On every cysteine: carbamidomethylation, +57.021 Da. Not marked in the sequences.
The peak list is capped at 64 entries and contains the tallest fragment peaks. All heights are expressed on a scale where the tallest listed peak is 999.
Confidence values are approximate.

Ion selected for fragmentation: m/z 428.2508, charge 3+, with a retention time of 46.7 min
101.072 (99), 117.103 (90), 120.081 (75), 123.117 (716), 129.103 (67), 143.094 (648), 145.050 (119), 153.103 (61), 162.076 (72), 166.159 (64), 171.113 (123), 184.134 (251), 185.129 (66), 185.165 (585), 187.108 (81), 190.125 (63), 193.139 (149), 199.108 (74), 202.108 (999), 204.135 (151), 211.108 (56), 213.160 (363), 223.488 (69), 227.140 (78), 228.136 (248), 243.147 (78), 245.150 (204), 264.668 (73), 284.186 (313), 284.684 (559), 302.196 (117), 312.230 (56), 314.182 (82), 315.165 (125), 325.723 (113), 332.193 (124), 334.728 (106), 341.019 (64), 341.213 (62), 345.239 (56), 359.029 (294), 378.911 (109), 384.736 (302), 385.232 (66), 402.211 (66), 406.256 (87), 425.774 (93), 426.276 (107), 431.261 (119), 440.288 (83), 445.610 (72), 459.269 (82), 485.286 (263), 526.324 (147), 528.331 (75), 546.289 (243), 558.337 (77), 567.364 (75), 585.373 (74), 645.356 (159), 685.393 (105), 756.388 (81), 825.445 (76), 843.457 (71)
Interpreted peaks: 204.14 (y2), 332.19 (y3), 431.26 (y4), 546.29 (y5), 645.36 (y6), 843.46 (y8), 213.16 (b2), 312.23 (b3), 440.29 (b4), 129.10 (y1-H2O), 187.11 (y2-NH3), 314.18 (y3-H2O), 315.17 (y3-NH3), 825.45 (y8-H2O), 185.17 (a2), 101.07 (immonium Q)
Best hit: VIVQPTVDVQGK - 0.99
Modified residues: none
Elemental formula: C57H99N15O18
Calculated monoisotopic mass: 1281.7293 Da
Matched intensity: 24%
Bond coverage: 8 of 11
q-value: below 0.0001
From protein: Adhesin domain-containing protein (Esi_0024_0144, D8LJ91)
Protein positions: 171-182
Precursor neutral mass: 1281.731 Da

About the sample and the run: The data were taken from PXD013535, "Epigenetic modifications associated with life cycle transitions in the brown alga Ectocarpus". The sample was sourced from Ectocarpus siliculosus. Recorded for this sample: strain: Ec32; material: histones from isolated nuclei; extract: acid-extracted histones, SDS-PAGE gel band, protease digest. The digest was prepared with trypsin. How were the spectra acquired? On Q Exactive HF-X, using HCD.